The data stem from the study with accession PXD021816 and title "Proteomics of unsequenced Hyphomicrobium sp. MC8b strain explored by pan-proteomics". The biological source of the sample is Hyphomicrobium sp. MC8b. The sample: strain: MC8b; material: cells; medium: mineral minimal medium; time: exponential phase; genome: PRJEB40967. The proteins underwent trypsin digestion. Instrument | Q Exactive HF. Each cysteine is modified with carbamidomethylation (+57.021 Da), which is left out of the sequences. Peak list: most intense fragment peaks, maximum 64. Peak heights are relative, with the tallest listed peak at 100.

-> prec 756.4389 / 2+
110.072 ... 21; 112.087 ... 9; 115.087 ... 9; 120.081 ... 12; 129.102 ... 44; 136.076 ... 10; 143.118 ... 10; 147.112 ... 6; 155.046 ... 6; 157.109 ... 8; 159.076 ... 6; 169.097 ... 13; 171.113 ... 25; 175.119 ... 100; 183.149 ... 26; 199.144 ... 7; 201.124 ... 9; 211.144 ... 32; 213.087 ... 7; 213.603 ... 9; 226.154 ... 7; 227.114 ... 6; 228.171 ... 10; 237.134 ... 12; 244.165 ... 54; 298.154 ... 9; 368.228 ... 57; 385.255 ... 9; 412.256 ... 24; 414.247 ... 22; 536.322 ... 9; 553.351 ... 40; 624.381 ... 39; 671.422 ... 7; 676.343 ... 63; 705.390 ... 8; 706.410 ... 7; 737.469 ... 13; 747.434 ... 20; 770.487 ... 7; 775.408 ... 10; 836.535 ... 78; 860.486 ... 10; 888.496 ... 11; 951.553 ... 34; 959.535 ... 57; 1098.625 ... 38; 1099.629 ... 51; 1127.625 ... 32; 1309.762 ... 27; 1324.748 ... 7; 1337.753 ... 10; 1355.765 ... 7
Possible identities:
- VASRFDVLAPAPLR (prob. 0.99)
Formula: C69H114N20O18
Monoisotopic mass: 1510.8620 Da
Mass error: +0.8 ppm
Share of listed intensity explained: 75%
Cleavages seen: 9 of 13
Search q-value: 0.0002
Observed mass: 1510.863 Da
Stretches of unproven order: V1-A2, S3-R4, P10-A11, P12-L13
Marked peaks:
112.087 imm. R-NH3
120.081 imm. F
143.118 a2
157.109 y1-H2O
159.076 internal-AS
169.097 internal-AP
171.113 b2
175.119 y1
183.149 internal-PL-CO
211.144 internal-PL
368.228 y3-NH3
385.255 y3
414.247 b4
536.322 y5-NH3
553.351 y5
624.381 y6
676.343 b6
737.469 y7
747.434 parent-H2O++
775.408 b7
836.535 y8
888.496 b8
951.553 y9
959.535 b9
1098.625 y10
1099.629 a11
1127.625 b11
1309.762 a13
1324.748 y12-NH3
1337.753 b13